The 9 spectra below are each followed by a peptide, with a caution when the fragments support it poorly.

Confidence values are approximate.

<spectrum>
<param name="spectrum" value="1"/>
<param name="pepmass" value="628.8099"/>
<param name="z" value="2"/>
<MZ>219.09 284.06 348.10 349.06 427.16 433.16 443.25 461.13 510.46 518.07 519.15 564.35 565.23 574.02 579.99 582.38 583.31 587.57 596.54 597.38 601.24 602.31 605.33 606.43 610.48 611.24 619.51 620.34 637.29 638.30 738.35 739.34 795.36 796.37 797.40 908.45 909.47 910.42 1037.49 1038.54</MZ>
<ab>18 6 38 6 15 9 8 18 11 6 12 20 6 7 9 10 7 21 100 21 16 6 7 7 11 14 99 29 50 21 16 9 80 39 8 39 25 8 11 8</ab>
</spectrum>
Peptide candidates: {"M[Oxidation]AEIGTPIHDR via the M+1 peak": 0.99}
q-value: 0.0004; Organism: Chlamydomonas reinhardtii
Peak labels:
219.09  b2
348.10  b3
427.16  y3
433.16  a4
443.25  b4-H2O
461.13  b4
510.46  y9-H2O^2+
518.07  b5
519.15  y9^2+
601.24  b6-H2O
602.31  b6-H2O M+1
619.51  prec-H2O^2+
637.29  y5
638.30  y5 M+1
738.35  y6
739.34  y6 M+1
795.36  y7
796.37  y7 M+1
908.45  y8
909.47  y8 M+1
1037.49  y9
1038.54  y9 M+1

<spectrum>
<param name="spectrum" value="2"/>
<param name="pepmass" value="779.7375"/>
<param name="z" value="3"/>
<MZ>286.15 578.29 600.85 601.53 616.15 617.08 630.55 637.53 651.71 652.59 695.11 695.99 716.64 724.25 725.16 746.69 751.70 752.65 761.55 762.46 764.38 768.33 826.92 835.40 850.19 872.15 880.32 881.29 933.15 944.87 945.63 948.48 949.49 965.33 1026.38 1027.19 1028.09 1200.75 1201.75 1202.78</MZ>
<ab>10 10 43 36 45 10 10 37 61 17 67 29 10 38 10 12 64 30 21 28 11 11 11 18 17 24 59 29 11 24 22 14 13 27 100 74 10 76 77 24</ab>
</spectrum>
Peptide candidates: {"VWYEWALSAPVAGPIHNVNGR via the M+1 peak": 0.85}
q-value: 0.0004; Organism: Chlamydomonas reinhardtii
Peak labels:
286.15  b2
578.29  b4
616.15  y12^2+
651.71  y13^2+ or b11^2+
695.11  y14^2+
746.69  y20^3+
751.70  y15^2+
764.38  b5 or b14^2+
835.40  b6
880.32  y17^2+
944.87  y18^2+
948.48  b7
1026.38  y19^2+

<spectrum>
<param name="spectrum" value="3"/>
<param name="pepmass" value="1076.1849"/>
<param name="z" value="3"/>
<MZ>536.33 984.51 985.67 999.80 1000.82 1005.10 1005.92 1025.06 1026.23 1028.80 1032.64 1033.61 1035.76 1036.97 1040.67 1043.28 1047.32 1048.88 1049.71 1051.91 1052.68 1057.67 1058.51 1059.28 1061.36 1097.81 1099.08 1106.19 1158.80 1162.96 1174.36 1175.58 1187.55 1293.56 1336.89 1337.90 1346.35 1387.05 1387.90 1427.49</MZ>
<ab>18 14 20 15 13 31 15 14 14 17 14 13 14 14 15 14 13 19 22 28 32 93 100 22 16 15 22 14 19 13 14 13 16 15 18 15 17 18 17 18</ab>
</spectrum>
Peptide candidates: unknown

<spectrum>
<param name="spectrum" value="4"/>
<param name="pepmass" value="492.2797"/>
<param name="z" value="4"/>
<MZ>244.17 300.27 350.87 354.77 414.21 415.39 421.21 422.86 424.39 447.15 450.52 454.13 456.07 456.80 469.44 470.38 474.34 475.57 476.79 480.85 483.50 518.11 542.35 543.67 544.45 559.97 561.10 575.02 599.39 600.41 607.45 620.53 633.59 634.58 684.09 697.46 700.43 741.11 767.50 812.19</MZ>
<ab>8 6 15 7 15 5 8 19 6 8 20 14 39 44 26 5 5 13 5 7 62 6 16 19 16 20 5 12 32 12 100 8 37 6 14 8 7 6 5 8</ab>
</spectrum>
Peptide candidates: {"KHVASGKPLAEFTGGAAVPK via the M+1 peak": 0.99}
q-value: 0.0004; Organism: Chlamydomonas reinhardtii
Peak labels:
244.17  y2
300.27  y7^2+
350.87  y8^2+
354.77  b7^2+
414.21  y4
415.39  y4 M+1
422.86  b12^3+
424.39  y9^2+
542.35  y6
559.97  b11^2+
575.02  b18^3+
599.39  y7
600.41  y7 M+1
620.53  y13-H2O^2+
633.59  b12^2+
684.09  b13^2+
700.43  y8
741.11  b15^2+
767.50  b16-H2O^2+
812.19  b17^2+

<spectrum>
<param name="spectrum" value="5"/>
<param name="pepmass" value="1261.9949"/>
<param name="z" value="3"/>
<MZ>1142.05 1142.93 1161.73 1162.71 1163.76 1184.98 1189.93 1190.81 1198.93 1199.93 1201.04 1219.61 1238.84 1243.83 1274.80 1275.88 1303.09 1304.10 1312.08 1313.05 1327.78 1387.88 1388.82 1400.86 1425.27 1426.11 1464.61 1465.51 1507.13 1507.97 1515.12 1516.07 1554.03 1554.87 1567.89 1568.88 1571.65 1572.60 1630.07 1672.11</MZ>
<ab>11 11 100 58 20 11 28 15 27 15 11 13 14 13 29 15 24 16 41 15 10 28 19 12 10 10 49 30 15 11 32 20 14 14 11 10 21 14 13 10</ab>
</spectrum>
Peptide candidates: {"SLQISILTPERPFWN[Deamidated]GQADEIILPTETGEMGVLK": 0.45, "SLQISILTPERPFWNGQADEIILPTETGEMGVLK via the M+1 peak": 0.40}
A deamidated peptide is hard to tell from a heavier isotope of the unmodified one.
Organism: Chlamydomonas reinhardtii
Peak labels, taking the likeliest candidate:
1142.93  b20^2+ or y21-H2O^2+
1161.73  y11
1162.71  y11 M+1
1238.84  b11
1274.80  y12
1275.88  y12 M+1
1312.08  b23^2+
1387.88  y13
1388.82  y13 M+1
1464.61  y26^2+
1515.12  y27^2+
1630.07  y15
1672.11  y30^2+

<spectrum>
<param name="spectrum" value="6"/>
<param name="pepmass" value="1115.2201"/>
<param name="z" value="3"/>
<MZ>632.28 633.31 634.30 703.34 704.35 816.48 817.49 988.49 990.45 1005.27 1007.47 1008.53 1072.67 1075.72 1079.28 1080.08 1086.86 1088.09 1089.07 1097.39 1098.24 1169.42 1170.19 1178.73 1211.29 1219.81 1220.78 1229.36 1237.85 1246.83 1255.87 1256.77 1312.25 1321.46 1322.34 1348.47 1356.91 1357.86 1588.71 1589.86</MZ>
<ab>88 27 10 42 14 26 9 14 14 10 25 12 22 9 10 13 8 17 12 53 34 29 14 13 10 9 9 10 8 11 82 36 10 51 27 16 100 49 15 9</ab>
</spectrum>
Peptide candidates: {"AYINN[Deamidated]LDTTPGTGPDGLAGTNVVLTALAPEC[Carbamidomethyl]AR": 0.25, "AYIN[Deamidated]NLDTTPGTGPDGLAGTNVVLTALAPEC[Carbamidomethyl]AR": 0.25}
The peaks do not settle the modification site.
Peak labels, taking the likeliest candidate:
632.28  y5
633.31  y5 M+1
703.34  y6
704.35  y6 M+1
816.48  y7
817.49  y7 M+1
988.49  y9
990.45  b9-NH3
1007.47  b9
1008.53  b9 M+1
1072.67  b22^2+
1178.73  b24^2+
1219.81  y25^2+
1229.36  b25^2+
1255.87  b26-H2O^2+
1312.25  b27-H2O^2+
1321.46  b27^2+
1356.91  b28^2+
1588.71  b16
1589.86  b16 M+1

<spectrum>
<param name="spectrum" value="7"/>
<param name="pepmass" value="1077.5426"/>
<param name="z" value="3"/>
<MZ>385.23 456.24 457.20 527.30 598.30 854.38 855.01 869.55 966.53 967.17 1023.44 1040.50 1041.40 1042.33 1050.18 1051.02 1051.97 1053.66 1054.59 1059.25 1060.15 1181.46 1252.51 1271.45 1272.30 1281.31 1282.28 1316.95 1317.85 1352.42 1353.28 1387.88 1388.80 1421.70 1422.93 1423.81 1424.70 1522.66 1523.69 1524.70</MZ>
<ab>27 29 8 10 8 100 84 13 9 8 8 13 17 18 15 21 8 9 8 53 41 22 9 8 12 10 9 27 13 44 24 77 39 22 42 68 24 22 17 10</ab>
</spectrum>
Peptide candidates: {"QAAQPPSATAAGADALTPAAEAAADAAAEAAAAPLR via the M+1 peak": 0.90}
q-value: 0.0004; Organism: Chlamydomonas reinhardtii
Peak labels:
385.23  y3
456.24  y4
457.20  y4 M+1
527.30  y5
598.30  y6
854.38  y19^2+
869.55  y9
1023.44  a12
1272.30  b29-H2O^2+
1281.31  b29^2+
1316.95  b30^2+
1352.42  b31^2+
1387.88  b32^2+
1421.70  b16
1422.93  b33^2+
1522.66  b17
1523.69  b17 M+1

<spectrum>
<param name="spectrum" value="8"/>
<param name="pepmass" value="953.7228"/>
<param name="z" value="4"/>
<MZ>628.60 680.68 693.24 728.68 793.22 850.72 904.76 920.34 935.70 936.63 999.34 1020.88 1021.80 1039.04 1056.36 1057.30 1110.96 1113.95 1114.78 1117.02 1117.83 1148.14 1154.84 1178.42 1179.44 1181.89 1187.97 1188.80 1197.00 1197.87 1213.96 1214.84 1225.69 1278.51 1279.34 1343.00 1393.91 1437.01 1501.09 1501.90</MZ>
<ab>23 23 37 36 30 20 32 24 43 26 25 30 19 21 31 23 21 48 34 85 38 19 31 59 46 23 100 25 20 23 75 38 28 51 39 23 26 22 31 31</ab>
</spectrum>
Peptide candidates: {"HLVIPHLGASTEEAEDNSAAMAADTVKDFLETGTIR via the M+2 peak": 0.85, "HLVIPHLGASTEEAEDN[Deamidated]SAAMAADTVKDFLETGTIR via the M+1 peak": 0.05}
A deamidated peptide is hard to tell from a heavier isotope of the unmodified one.
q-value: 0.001; Organism: Chlamydomonas reinhardtii
Peak labels, taking the likeliest candidate:
850.72  b16^2+
999.34  y19^2+
1056.36  y20^2+
1113.95  y21^2+ or b22-H2O^2+
1178.42  y22^2+
1213.96  y23^2+
1278.51  y11
1279.34  y11 M+1
1343.00  y25^2+
1437.01  y27^2+
1501.09  y29^2+

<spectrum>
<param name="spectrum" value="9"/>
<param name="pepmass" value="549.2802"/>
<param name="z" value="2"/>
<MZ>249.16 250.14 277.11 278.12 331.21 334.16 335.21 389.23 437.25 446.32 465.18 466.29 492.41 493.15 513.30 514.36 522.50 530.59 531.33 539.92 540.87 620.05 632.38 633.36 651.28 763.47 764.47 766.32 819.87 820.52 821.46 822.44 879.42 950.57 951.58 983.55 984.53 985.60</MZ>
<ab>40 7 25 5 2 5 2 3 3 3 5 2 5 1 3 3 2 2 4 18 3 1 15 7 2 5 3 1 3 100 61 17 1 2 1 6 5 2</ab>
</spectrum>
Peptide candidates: {"LYGMWDLAK via the M+1 peak": 0.99}
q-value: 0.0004; Organism: Chlamydomonas reinhardtii
Peak labels:
249.16  a2
277.11  b2
334.16  b3
437.25  a4
446.32  y4
465.18  b4
466.29  b4 M+1
492.41  y8^2+
539.92  prec-H2O^2+
632.38  y5
763.47  y6
764.47  y6 M+1
766.32  b6
820.52  y7
821.46  y7 M+1
879.42  b7
950.57  b8
951.58  b8 M+1
983.55  y8
984.53  y8 M+1

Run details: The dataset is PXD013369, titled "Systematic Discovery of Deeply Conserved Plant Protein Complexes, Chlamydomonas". The biological source of the sample is Chlamydomonas reinhardtii. The enzyme used for digestion was trypsin. MS2 resolution: low (0.5 m/z tolerance).